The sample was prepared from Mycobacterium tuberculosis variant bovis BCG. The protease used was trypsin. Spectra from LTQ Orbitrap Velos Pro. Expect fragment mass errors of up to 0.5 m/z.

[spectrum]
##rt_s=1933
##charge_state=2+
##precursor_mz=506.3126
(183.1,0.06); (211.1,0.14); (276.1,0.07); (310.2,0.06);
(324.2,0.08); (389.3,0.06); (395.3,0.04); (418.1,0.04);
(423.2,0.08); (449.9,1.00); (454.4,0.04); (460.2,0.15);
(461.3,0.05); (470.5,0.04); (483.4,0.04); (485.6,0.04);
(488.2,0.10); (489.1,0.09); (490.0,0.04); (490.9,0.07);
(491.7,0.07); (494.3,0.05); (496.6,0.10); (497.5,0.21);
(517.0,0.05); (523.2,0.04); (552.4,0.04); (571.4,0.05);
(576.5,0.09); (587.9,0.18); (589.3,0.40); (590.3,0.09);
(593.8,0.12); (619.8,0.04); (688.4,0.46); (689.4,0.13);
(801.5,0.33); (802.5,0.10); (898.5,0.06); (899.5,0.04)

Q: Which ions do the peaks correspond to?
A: 449.9 [y8^2], 688.4 [y6], 589.3 [y5], 801.5 [y7], 497.5 [prec-H2O^2], 460.2 [y4], 211.1 [b2], 689.4 [y6+i], 802.5 [y7+i], 590.3 [y5+i], 423.2 [b4], 324.2 [b3], 276.1 [y2], 183.1 [a2], 898.5 [y8], 389.3 [y3], 571.4 [y5-H2O], 461.3 [y4+i], 395.3 [a4], 552.4 [b5], 899.5 [y8+i]

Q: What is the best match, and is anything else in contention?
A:
1. LPIVEAITR	near certain, 99%

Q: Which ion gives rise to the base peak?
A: Identity of m/z 449.9: y8^2 - the last 8 residues (PIVEAITR), charge 2+.